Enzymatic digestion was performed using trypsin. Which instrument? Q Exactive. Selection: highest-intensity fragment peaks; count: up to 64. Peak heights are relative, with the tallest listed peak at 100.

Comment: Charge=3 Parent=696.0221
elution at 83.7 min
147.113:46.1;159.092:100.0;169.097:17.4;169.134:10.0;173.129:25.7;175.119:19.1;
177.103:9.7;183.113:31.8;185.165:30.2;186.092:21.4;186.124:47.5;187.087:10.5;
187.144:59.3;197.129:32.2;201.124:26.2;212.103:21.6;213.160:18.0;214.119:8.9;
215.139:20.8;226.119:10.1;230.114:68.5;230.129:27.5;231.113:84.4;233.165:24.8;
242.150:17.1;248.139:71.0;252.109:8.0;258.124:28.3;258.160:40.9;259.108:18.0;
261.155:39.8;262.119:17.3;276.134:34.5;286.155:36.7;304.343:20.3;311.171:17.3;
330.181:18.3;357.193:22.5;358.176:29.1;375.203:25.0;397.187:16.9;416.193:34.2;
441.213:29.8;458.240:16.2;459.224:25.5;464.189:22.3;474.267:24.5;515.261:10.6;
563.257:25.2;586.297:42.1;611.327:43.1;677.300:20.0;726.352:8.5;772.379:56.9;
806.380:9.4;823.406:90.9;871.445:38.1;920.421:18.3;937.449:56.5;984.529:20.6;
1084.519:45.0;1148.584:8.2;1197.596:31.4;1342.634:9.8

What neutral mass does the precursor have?
Result 2085.044 Da; calc: (m/z − 1.00728) × 3.

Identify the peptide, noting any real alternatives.
QFVTQWVIFNPDHNVNK
Estimated probability: 0.99

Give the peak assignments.
147.113 -> y1 | 159.092 -> immonium W | 173.129 -> VT-CO internal | 183.113 -> VT-H2O internal | 185.165 -> VI-CO internal | 186.124 -> NV-CO internal | 201.124 -> VT internal | 212.103 -> NP internal | 213.160 -> VI internal | 214.119 -> NV internal | 230.114 -> TQ internal | 248.139 -> a2 | 252.109 -> HN internal | 258.124 -> b2-H2O | 258.160 -> WV-CO internal | 259.108 -> b2-NH3 | 261.155 -> y2 | 262.119 -> FN internal | 276.134 -> b2 | 286.155 -> WV internal | 357.193 -> b3-H2O | 358.176 -> b3-NH3 | 375.203 -> b3 | 416.193 -> TQW internal | 458.240 -> b4-H2O | 459.224 -> b4-NH3 | 464.189 -> NPDH internal | 474.267 -> y4 | 515.261 -> VTQW internal | 563.257 -> PDHNV internal | 586.297 -> b5-H2O | 611.327 -> y5 | 677.300 -> PDHNVN internal | 726.352 -> y6 | 772.379 -> b6-H2O | 806.380 -> y7-NH3 | 823.406 -> y7 | 871.445 -> b7-H2O | 920.421 -> y8-NH3 | 937.449 -> y8 | 984.529 -> b8-H2O | 1084.519 -> y9 | 1197.596 -> y10

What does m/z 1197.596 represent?
For m/z 1197.596, the assignment is y10: the last 10 residues (IFNPDHNVNK), charge 1+.